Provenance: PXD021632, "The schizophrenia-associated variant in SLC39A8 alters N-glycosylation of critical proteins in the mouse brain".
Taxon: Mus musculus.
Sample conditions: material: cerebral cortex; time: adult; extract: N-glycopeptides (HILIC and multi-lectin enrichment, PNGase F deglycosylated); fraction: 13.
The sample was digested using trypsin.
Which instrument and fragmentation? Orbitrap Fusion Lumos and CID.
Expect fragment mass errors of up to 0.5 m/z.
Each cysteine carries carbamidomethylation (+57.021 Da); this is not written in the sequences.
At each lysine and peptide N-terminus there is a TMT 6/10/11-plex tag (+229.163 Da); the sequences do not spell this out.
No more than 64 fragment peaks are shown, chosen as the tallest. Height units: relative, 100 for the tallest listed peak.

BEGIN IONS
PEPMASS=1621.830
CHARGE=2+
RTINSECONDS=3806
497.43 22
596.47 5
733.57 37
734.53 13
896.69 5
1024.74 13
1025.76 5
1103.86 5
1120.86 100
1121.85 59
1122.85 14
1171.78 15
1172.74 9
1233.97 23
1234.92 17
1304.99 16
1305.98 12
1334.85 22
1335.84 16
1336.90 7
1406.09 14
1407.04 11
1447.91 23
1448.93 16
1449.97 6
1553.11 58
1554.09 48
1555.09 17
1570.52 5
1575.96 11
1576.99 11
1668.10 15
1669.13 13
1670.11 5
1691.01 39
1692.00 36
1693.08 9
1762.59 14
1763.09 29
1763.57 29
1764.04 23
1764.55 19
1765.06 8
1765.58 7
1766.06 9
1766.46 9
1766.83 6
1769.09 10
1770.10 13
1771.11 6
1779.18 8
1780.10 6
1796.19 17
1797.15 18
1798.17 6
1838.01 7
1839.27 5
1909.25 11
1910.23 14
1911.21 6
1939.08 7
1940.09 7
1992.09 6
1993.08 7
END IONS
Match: YPQDYQFYIQN[+0.9840]FTALPLNTVVPPQR, probability 98%
Modifications: deamidation on N11 | Chemical formula: C150[13C]4H225N34[15N]O42 | Share of listed intensity explained: 75% | Bonds covered: 14 of 24 | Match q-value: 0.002 | Neutral mass: 3241.645 Da | Order taken from the database: Y1-D4, P16-V20, P22-R25
Matched peaks: y4 at 497.43 | y5 at 596.47 | b4 at 733.57 | b4 13C at 734.53 | b5 at 896.69 | b6 at 1024.74 | b6 13C at 1025.76 | y10-NH3 at 1103.86 | y10 at 1120.86 | y10 13C at 1121.85 | b7 at 1171.78 | b7 13C at 1172.74 | y11 at 1233.97 | y11 13C at 1234.92 | y12 at 1304.99 | y12 13C at 1305.98 | b8 at 1334.85 | b8 13C at 1335.84 | y13 at 1406.09 | y13 13C at 1407.04 | b9 at 1447.91 | b9 13C at 1448.93 | y14 at 1553.11 | y14 13C at 1554.09 | b10 at 1575.96 | b10 13C at 1576.99 | y15 at 1668.10 | y15 13C at 1669.13 | b11 at 1691.01 | b11 13C at 1692.00 | y16-NH3 at 1779.18 | y16-NH3 13C at 1780.10 | y16 at 1796.19 | y16 13C at 1797.15 | b12 at 1838.01 | y17 at 1909.25 | y17 13C at 1910.23 | b13 at 1939.08 | b13 13C at 1940.09 | b14-H2O at 1992.09